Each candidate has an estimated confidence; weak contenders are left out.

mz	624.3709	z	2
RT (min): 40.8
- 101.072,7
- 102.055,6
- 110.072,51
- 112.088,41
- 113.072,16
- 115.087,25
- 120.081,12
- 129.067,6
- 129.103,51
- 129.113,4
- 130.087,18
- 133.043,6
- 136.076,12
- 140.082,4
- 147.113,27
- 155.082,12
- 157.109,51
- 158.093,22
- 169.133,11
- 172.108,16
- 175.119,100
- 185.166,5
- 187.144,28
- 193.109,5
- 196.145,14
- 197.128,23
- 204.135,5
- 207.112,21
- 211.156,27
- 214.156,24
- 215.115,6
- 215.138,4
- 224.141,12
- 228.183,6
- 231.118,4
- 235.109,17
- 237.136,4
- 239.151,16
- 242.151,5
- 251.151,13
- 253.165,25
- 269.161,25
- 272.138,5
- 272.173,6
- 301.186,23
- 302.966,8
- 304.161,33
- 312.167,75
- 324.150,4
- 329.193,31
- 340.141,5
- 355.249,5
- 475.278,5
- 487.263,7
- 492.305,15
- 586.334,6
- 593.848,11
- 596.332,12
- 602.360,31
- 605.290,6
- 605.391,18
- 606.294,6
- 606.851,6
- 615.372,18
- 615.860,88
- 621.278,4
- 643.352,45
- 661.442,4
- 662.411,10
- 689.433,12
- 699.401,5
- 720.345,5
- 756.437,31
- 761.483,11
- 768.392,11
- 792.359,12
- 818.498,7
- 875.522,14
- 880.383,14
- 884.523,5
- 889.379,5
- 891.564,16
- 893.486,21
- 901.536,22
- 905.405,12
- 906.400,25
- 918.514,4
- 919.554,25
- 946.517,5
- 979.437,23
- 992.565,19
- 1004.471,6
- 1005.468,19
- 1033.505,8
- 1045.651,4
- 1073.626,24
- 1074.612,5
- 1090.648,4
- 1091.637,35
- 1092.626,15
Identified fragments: imm H (110.07) | imm R-NH3 (112.09) | a1+ (129.11) | internal PG (155.08) | y1-H2O+ (157.11) | y1-NH3+ (158.09) | y1+ (175.12) | y2-NH3+ (215.12) | a2+ (228.18) | internal VH (237.14) | b2-NH3+ (239.15) | internal HL (251.15) | y3-NH3+ (312.17) | y3+ (329.19) | b3+ (355.25) | b4-NH3+ (475.28) | y5+ (487.26) | b4+ (492.31) | y6+ (586.33) | b5+ (605.39) | p-H2O++ (615.37) | p-NH3++ (615.86) | y7+ (643.35) | b6+ (662.41) | y8+ (756.44) | b7+ (761.48) | b8+ (818.50) | y9+ (893.49) | b9-H2O+ (901.54) | b9+ (919.55) | y10+ (992.57) | b11+ (1073.63) | y11-NH3+ (1074.61) | y11+ (1091.64)
Interpretation: RVVHLGVGTPGR
How sure: 99%
Chemical formula: C54H94N20O14
Monoisotopic mass: 1246.7258 Da
Share of listed intensity explained: 50%
Bond coverage: 10 of 11
Protein: Protein CMSS1 (CMSS1, Q9BQ75)
Protein positions: 204-215
Precursor neutral mass: 1246.727 Da
Order not shown by the fragments: P10-G11
Likely also present: LRVC(cam)VATC(cam)NR, 2+, precursor 624.82. Ions: y5+ (621.28) | b6+ (699.40) | y6+ (720.35) | y7+ (880.38)

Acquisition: The sample was taken from Homo sapiens. Sample conditions: material: cell line; strain: OVCAR5. The sample was digested using trypsin. Fragmentation was carried out by HCD.